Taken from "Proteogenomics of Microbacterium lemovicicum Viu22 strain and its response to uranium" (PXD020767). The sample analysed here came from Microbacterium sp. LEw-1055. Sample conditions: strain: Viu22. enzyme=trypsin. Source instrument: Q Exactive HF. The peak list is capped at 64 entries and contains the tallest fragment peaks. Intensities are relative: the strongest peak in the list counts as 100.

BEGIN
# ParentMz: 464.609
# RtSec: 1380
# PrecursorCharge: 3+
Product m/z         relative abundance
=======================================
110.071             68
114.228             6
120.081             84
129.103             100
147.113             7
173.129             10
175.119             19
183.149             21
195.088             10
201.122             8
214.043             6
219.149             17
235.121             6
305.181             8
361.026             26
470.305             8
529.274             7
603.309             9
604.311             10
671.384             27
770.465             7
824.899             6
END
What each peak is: y1 +R 175.119, y4 +PVV 470.305, y6 +SN 671.384, y7 +V 770.465, Imm-H 110.071
Peptide: KTVVGHVSNPVVR
Probability correct: 90%
Mods: none
Matched intensity: 27%
Observed mass: 1390.805 Da